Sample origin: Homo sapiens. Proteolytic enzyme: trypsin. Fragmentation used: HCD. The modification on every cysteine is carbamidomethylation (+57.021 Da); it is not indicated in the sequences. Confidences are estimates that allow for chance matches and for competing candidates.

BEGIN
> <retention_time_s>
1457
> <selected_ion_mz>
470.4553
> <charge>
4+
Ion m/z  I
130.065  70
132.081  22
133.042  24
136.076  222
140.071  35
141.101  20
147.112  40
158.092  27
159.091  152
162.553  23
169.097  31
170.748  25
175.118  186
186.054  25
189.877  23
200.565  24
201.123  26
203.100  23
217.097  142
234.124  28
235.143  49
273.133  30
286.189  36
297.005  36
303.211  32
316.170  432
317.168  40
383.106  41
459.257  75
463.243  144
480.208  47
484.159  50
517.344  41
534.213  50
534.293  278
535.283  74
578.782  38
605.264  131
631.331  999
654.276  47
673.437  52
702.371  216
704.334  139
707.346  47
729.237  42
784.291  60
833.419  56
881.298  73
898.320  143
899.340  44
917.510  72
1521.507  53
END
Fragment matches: 133.042 is imm C(cam), 141.101 is int AP-CO, 158.092 is y1-NH3, 159.091 is imm W, 169.097 is int AP, 175.118 is y1, 234.124 is a2, 286.189 is y2-NH3, 303.211 is y2, 316.170 is y5(2+), 463.243 is y3, 484.159 is int HCGE, 631.331 is y5, 702.371 is y6
Peptide matches:
- FNWNHCGEMAPACKR via the M+1 peak: strong
Chemical formula: C79H116N26O22S3; Share of listed intensity explained: 49%; Backbone bonds with an ion: 5 of 14; Protein: Folate receptor alpha (FOLR1, P15328); Protein's organism: Homo sapiens